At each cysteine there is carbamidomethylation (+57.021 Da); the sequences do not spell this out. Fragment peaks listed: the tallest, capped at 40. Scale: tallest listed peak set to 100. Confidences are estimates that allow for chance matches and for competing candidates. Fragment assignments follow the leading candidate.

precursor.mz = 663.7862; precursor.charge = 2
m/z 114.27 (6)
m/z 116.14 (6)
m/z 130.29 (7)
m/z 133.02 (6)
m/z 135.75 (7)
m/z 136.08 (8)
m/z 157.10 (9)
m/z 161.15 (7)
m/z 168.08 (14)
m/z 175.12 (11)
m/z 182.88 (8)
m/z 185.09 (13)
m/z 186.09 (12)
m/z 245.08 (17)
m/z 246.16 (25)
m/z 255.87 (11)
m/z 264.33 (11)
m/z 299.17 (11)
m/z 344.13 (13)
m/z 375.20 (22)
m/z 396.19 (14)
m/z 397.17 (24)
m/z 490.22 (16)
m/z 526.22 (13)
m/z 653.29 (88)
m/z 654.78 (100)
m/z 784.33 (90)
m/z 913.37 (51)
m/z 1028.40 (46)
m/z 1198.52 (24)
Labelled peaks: 175.12 y1 | 246.16 y2 | 375.20 y3 | 490.22 y4 | 653.29 y5 | 784.33 y6 | 913.37 y7 | 1028.40 y8 | 1198.52 y10 | 186.09 b2 | 299.17 b3 | 168.08 b2-H2O | 396.19 b4-H2O | 397.17 b4-NH3 | 526.22 b5-NH3 | 654.78 precursor-H2O²⁺ | 245.08 int. DE | 136.08 immonium Y
Leading candidate: QGLDEMYN[Deamidated]EAR, very high, 99%
Modifications: deamidation on N8
Monoisotopic mass: 1325.5558 Da
Mass error: +1.6 ppm
Explained intensity: 85%
Cleavages seen: 10 of 10
Organism: Homo sapiens
Neutral mass: 1325.558 Da
Stretches of unproven order: none

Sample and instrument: Organism of origin: Homo sapiens. Digestion enzyme: trypsin. MS/MS fragmentation: HCD.